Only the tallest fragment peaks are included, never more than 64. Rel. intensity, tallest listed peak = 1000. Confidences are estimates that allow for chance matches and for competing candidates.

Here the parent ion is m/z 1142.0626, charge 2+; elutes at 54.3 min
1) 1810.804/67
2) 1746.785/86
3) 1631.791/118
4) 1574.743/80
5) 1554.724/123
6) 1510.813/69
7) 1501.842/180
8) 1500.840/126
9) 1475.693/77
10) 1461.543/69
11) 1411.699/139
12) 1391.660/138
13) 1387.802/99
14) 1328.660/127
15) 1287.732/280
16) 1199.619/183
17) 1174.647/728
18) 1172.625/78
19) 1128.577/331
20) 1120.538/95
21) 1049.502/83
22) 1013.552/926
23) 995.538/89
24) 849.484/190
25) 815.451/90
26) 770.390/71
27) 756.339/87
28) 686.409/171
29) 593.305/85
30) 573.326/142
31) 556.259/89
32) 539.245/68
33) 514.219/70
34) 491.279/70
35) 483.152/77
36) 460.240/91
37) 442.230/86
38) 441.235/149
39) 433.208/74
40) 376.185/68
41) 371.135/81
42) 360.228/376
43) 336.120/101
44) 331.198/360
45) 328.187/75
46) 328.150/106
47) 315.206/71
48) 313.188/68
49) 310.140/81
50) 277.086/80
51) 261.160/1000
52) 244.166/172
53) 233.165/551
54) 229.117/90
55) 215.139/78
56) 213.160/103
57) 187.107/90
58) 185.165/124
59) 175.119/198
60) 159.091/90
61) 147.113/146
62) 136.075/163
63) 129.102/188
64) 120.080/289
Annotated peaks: y1 +K at 147.11, y2 +P at 244.17, y3 +S at 331.20, y4 +E at 460.24, y5 +L at 573.33, y6 +L at 686.41, y7 +E at 815.45, y9 +PT at 1013.55, y10 +D at 1128.58, y11 +A at 1199.62, y12 +E at 1328.66, y13 +M[+15.9949] at 1475.69, y16 +DGY at 1810.80, b2 +FL at 261.16, b3 +V at 360.23, y1-H2O at 129.10, y3-H2O at 313.19, y4-H2O at 442.23, y9-H2O at 995.54, y13-CH4SO at 1411.70, a2 at 233.17, LV-CO internal at 185.17, LV internal at 213.16, LD internal at 229.12, M[+15.9949]E internal at 277.09, PTE-H2O internal at 310.14, PTE internal at 328.15, VLD internal at 328.19, DGY internal at 336.12, PTEL internal at 441.24, DGYM[+15.9949] internal at 483.15, imm F at 120.08, imm Y at 136.08
Rank 1: FLVLDGYM[+15.9949]EADPTELLESPK
Certainty: near certain
Theoretical neutral mass: 2282.1028 Da | Mass error: +3.4 ppm | Matched intensity: 64% | Backbone bonds with an ion: 15 of 19 | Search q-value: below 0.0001 | Observed mass: 2282.111 Da | Order taken from the database: F1-L2, D5-Y7, P12-T13

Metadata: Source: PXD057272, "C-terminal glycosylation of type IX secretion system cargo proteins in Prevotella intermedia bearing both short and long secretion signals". The sample was prepared from Prevotella intermedia ATCC 25611 = DSM 20706. Conditions of this sample: strain: ATCC 25611; medium: brain-heart infusion and tryptic soy broth with hemin, vitamin K and cysteine; time: 24 h growth. Enzymatic digestion was performed using trypsin. The data come from Orbitrap Fusion Lumos.